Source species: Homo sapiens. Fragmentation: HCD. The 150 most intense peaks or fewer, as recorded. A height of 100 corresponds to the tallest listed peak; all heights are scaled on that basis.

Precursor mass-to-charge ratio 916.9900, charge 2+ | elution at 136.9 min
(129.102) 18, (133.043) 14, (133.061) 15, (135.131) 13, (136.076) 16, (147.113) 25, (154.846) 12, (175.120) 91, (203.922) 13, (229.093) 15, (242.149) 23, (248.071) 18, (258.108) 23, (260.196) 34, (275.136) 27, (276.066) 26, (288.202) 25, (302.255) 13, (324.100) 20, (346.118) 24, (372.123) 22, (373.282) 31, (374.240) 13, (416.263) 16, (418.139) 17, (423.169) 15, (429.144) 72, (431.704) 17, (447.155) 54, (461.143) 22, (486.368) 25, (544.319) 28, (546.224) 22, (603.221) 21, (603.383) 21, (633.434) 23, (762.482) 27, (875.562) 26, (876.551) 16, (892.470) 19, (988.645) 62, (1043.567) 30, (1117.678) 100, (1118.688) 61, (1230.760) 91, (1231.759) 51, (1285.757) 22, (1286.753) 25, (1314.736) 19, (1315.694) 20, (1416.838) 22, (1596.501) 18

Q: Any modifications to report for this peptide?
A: Yes, modified as follows: carbamidomethylation on C4.

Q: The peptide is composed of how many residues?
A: Its length is 16 residues.

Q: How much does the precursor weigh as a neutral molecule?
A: 1831.965 Da, the result of (m/z minus 1.00728) times 2.

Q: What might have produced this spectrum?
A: AADC[+57.0215]GQLEILEFLLLK
Confidence: 0.90

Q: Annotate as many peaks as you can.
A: y9 1117.678, y10 1230.760, y8 988.645, y9 iso1 1118.688, y10 iso1 1231.759, y2 260.196, y3 373.282, y6 762.482, y7 875.562, y4 486.368, y1 147.113, int C[+57.0215]GQ 346.118, y5 633.434, b3 258.108, int DC[+57.0215]GQ 461.143, b6 603.221, y1-H2O 129.102, b4 418.139, C(cam) immonium 133.043